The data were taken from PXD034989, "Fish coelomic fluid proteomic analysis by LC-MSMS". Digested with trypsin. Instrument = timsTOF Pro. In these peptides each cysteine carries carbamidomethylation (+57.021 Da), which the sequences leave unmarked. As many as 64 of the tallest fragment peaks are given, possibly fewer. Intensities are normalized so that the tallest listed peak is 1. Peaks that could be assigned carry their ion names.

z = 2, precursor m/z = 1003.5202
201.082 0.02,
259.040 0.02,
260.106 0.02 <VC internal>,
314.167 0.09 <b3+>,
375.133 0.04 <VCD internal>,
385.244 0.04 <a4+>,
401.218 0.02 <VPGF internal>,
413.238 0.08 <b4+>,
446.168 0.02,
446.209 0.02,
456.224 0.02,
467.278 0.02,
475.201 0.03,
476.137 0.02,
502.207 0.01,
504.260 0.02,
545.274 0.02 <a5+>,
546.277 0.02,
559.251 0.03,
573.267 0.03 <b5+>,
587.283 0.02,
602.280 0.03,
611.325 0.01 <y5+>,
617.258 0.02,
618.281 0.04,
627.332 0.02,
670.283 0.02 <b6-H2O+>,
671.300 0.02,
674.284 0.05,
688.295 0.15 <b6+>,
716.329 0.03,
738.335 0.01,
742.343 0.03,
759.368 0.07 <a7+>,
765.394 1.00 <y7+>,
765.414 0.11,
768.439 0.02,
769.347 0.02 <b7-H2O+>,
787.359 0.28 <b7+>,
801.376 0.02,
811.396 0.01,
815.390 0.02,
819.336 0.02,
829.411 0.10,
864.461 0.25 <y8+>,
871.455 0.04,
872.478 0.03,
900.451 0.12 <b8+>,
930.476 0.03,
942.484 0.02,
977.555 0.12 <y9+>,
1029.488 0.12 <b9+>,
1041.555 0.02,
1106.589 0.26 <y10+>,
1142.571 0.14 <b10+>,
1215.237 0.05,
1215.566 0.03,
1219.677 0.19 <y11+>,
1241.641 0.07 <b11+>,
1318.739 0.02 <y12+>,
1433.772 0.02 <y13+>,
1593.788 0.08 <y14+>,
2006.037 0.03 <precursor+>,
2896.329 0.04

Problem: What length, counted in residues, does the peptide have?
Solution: Peptide length = 18 residues.

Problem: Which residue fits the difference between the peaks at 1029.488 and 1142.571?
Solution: Gap: 113.083 | Match: leucine or isoleucine (L/I) | Residue mass: 113.084

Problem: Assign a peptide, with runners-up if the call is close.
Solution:
1. AELVCDVIELVPGFMSVK - 0.99